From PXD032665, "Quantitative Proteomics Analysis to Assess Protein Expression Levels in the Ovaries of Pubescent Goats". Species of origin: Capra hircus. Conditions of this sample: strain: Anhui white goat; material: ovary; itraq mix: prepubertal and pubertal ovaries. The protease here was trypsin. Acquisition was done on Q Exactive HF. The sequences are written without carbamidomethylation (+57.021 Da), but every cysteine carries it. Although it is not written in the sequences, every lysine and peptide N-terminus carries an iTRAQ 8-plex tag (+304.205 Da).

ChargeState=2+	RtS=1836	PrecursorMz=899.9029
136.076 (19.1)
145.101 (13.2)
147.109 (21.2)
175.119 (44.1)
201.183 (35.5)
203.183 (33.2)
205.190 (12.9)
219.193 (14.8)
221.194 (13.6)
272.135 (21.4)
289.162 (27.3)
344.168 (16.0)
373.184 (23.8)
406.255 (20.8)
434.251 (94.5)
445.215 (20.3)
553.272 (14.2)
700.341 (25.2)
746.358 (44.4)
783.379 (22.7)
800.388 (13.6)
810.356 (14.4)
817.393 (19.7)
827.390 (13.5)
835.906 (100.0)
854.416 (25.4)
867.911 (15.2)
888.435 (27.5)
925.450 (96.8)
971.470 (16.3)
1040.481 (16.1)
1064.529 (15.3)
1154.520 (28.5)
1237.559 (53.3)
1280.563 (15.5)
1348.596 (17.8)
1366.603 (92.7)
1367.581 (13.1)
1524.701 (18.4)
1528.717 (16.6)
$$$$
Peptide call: EM[+15.9949]NDAAM[+15.9949]FYTNR (prob. 99%)
Formula: C68[13C]7H115N20[15N]O26S2; Mass error: -3.1 ppm; Explained intensity: 48%; Bond coverage: 6 of 11; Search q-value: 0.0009
Explained peaks: y8-CH4SO = 925.450, b1 = 434.251, b4-CH4SO = 746.358, y1 = 175.119, y10-CH4SO = 1154.520, b6-CH4SO = 888.435, y2 = 289.162, y7-CH4SO = 854.416, y5 = 700.341, y3-NH3 = 373.184, y6-CH4SO = 783.379, y2-NH3 = 272.135, imm(Y) = 136.076, y9-CH4SO = 1040.481, precursor-CH4SO 2+ = 867.911, b4 = 810.356, y4 = 553.272